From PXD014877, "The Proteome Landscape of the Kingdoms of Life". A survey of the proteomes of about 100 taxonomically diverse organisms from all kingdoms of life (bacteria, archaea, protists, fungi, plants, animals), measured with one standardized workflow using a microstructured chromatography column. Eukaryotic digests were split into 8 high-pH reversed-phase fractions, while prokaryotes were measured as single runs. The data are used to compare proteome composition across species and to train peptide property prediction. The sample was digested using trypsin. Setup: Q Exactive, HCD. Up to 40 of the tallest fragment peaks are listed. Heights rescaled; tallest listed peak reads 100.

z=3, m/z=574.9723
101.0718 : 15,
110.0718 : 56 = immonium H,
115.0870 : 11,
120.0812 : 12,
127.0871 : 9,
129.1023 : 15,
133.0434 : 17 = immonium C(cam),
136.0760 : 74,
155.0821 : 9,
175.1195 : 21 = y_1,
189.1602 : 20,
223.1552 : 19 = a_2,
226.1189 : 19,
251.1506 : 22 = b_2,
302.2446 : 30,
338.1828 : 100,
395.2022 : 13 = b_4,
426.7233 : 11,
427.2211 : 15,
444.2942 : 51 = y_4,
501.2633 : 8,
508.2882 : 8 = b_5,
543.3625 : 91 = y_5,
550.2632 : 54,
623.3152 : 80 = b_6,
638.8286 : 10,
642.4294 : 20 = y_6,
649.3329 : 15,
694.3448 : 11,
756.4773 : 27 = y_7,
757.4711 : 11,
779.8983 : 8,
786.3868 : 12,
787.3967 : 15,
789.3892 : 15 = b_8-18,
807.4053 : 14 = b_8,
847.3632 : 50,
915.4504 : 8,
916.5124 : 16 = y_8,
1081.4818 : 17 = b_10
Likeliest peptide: HIGSIDPSC(cam)NVVGVIR
Confidence in the match: 0.99
Could also be: none
Mods: carbamidomethylation on C9; Formula: C73H123N23O23S; Share of listed intensity explained: 47%; Bond coverage: 10 of 15; Observed mass: 1721.895 Da; Order not fixed by the main ion series: H1-I2, G3-S4, P7-S8, G13-I15